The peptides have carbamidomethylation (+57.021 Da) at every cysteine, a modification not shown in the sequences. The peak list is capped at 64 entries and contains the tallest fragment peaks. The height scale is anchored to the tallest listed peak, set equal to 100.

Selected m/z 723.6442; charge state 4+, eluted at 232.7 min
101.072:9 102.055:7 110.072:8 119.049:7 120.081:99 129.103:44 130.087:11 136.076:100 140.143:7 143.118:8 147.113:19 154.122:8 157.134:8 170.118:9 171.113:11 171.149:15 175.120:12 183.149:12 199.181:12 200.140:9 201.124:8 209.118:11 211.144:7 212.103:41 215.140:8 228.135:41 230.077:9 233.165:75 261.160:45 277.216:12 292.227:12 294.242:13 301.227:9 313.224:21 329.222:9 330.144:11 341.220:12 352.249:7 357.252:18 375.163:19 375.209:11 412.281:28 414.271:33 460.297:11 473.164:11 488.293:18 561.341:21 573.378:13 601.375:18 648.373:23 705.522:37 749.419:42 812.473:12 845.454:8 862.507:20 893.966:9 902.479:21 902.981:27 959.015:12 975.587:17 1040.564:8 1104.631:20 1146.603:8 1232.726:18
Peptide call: LFIGGLPNYLNDDQVKELLTSFGPLK
Probability: 99%
Modifications: none; Chemical formula: C135H211N31O39; Error: -0.1 ppm; Bond coverage: 17 of 25; From protein: Splicing factor U2AF 65 kDa subunit (U2AF2, P26368); Protein's organism: Homo sapiens
Assignments:
147.113	y1
357.252	y3
414.271	y4
561.341	y5
648.373	y6
749.419	y7
375.209	y7^2
862.507	y8
975.587	y9
1104.631	y10
1232.726	y11
845.454	y15^2
902.479	y16^2
959.015	y17^2
1040.564	y18^2
261.160	b2
488.293	b5
601.375	b6
812.473	b8
129.103	y1-H2O
130.087	y1-NH3
893.966	y16-NH3^2
233.165	a2
573.378	a6
143.118	internal-IG-CO
171.113	internal-IG
183.149	internal-LP-CO
200.140	internal-LN-CO
211.144	internal-LP
212.103	internal-PN
215.140	internal-LT
228.135	internal-LN
230.077	internal-ND
341.220	internal-IGGL
473.164	internal-NDDQ
101.072	immonium Q
102.055	immonium E
120.081	immonium F
136.076	immonium Y
902.981	y16^2+i

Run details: organism=Homo sapiens. The digesting enzyme was trypsin. Frag. method: HCD.